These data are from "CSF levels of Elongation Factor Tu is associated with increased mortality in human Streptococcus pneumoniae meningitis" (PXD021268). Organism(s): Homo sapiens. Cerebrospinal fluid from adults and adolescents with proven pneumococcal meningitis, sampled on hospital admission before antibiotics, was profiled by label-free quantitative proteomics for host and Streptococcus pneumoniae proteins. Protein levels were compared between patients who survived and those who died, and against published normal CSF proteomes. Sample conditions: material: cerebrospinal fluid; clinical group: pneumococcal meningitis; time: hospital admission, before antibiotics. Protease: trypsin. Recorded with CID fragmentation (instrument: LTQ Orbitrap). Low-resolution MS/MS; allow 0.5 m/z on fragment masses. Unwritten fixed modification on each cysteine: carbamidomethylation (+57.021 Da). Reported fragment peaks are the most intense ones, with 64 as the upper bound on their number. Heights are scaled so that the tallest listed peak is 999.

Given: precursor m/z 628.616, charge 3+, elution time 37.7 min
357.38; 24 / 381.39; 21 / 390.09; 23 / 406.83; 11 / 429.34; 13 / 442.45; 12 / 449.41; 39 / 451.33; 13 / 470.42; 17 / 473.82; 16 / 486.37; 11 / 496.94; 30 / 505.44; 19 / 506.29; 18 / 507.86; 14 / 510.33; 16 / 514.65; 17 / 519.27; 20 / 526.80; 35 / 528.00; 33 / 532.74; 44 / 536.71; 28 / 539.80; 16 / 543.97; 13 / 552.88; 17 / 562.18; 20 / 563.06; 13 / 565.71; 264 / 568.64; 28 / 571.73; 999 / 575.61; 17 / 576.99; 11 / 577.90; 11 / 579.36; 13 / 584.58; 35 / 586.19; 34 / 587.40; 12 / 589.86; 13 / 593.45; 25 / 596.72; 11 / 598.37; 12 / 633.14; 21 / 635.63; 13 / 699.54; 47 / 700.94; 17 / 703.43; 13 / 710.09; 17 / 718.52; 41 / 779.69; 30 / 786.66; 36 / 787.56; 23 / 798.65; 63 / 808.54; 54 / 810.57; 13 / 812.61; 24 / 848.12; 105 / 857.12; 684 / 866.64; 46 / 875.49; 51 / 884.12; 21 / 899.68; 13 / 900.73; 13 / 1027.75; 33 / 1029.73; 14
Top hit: GNPGSHFCGGTLIHPSFV
Match confidence: secure, 99%
Bond coverage: 7 of 17 | Cleavage: one end was not made by the enzyme | Order taken from the database: G1-N2, G4-C8, G9-T11, I13-H14, P15-F17
Fragment matches: y16+++ 571.73, y16++ 857.12, y16-H2O+++ 565.71, y16-H2O++ 848.12, y15++ 808.54, y6 699.54, b14++ 718.52, y4 449.41, y10 1027.75, b12++ 593.45, y7 812.61, b17++ 884.12